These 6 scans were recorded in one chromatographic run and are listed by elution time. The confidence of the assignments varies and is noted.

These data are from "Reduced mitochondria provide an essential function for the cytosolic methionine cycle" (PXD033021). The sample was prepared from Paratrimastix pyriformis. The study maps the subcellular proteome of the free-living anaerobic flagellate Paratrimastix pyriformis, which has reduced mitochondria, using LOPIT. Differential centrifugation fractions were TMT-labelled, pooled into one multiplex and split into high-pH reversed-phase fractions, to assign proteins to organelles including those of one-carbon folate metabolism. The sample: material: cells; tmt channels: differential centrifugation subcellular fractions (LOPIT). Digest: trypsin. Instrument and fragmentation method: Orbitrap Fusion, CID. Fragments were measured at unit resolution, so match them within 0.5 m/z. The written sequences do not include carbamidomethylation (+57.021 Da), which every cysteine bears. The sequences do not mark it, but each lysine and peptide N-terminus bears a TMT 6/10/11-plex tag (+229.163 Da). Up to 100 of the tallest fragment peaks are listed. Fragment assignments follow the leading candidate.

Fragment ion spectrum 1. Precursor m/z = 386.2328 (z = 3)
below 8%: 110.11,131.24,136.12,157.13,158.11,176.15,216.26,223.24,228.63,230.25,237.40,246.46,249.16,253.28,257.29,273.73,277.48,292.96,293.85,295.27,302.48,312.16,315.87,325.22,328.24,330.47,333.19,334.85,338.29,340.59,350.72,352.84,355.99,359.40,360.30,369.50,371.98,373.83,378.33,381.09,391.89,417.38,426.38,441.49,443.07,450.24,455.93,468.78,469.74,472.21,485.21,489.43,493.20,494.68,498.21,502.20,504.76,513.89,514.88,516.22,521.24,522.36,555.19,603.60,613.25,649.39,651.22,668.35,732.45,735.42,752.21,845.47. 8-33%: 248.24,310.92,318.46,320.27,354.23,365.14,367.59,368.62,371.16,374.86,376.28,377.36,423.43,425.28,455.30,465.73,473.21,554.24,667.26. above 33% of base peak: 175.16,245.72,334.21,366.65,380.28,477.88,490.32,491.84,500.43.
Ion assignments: -
Candidates: no reliable match
Measured neutral mass: 1155.677 Da

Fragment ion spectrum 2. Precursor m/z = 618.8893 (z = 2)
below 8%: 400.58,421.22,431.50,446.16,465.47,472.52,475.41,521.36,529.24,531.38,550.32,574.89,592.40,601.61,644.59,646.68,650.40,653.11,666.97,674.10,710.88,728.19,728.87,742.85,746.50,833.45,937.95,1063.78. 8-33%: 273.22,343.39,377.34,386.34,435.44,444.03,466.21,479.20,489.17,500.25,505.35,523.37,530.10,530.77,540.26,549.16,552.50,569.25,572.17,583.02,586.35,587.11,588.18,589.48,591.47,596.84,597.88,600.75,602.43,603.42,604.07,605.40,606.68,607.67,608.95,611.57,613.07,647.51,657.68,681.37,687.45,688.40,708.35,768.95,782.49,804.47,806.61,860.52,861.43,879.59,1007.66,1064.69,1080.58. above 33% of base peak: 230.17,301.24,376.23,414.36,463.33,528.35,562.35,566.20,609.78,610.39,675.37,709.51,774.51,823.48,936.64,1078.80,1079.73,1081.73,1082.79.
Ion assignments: 376.23 = y1+; 446.16 = y2-NH3+; 463.33 = y2+; 562.35 = y3+; 609.78 = parent-H2O++; 675.37 = y4+ or b4+; 746.50 = a5+; 774.51 = b5+; 833.45 = a6+; 860.52 = y6+; 861.43 = b6+
Candidates:
1. FANLVSK | low
Measured neutral mass: 1235.764 Da

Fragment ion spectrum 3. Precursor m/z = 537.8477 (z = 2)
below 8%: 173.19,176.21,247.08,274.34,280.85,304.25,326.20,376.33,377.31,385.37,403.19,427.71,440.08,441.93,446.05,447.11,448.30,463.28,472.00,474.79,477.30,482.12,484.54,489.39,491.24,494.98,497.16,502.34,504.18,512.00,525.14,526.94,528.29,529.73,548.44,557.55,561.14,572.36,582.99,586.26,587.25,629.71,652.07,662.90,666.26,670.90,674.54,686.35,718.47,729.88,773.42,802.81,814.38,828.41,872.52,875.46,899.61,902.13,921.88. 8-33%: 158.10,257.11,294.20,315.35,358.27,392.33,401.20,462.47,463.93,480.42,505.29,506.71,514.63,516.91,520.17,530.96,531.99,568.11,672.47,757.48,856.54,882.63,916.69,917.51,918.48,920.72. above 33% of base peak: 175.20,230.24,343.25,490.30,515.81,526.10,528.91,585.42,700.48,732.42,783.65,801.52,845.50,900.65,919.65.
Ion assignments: 158.10 = y1-NH3+; 175.20 = y1+; 257.11 = y2-NH3+; 274.34 = y2+; 315.35 = a1+; 343.25 = b1+; 358.27 = y3-NH3+; 462.47 = a2+; 490.30 = b2+; 491.24 = b2+ iso1; 528.91 = parent-H2O++; 585.42 = y5+; 586.26 = y5+ iso1; 672.47 = a4+; 700.48 = b4+; 732.42 = y6+; 801.52 = b5+; 882.63 = b6-H2O+; 900.65 = b6+
Candidates:
1. LFPLTVR | medium
Measured neutral mass: 1073.681 Da

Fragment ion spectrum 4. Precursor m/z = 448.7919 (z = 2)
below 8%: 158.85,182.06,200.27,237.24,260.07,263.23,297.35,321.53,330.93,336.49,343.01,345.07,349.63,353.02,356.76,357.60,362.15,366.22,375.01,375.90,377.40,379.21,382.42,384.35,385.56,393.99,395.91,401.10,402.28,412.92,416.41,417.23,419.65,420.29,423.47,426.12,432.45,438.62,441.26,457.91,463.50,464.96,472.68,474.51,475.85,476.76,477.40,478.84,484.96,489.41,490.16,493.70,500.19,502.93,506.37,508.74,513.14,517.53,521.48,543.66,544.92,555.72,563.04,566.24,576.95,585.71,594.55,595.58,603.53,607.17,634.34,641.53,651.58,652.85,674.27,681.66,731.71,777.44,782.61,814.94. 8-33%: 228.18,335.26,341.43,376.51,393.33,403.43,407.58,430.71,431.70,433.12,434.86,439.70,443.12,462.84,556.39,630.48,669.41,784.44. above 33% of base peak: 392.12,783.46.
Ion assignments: -
Candidates: unknown
Measured neutral mass: 895.569 Da

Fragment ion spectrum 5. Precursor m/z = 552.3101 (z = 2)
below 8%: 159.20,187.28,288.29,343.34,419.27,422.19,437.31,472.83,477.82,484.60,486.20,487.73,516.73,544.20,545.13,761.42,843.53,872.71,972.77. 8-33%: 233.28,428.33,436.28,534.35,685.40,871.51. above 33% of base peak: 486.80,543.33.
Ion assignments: -
Candidates: no peptide assigned
Measured neutral mass: 1102.606 Da

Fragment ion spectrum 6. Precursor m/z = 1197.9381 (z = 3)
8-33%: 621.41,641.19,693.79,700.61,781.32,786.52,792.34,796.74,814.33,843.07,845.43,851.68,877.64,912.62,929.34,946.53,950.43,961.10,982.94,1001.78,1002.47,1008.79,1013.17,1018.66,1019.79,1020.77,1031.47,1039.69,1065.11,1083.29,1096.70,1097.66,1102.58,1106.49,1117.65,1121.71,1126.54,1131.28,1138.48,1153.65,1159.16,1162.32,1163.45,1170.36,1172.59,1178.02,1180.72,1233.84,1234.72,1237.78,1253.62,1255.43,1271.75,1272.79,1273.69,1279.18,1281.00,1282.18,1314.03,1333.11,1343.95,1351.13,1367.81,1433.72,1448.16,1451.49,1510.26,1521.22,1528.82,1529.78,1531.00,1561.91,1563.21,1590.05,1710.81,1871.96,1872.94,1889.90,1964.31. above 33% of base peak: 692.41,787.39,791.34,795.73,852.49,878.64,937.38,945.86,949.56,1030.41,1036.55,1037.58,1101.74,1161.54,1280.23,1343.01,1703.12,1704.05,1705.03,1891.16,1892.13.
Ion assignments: 621.41 = b3+; 692.41 = b4+; 791.34 = b5+; 792.34 = b5+ iso1; 814.33 = y6+; 843.07 = b15-H2O++; 929.34 = y7+; 945.86 = y16++; 949.56 = b7+; 950.43 = b7+ iso1; 1002.47 = y17++; 1018.66 = b8-H2O+; 1019.79 = b8-H2O+ iso1; 1030.41 = y8+; 1036.55 = b8+; 1101.74 = y9+; 1102.58 = y9+ iso1; 1161.54 = b20++; 1180.72 = b21-H2O++; 1253.62 = y11-H2O+; 1271.75 = y11+; 1272.79 = y11+ iso1; 1528.82 = y13+; 1529.78 = y13+ iso1; 1590.05 = b14+; 1703.12 = b15+; 1889.90 = y16+
Candidates:
1. YEVAVGTSPGGTQLLPYTWAGLATDNFYNTR | high
Modified residues: only the fixed ones
Theoretical neutral mass: 3590.7885 Da
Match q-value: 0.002
Measured neutral mass: 3590.792 Da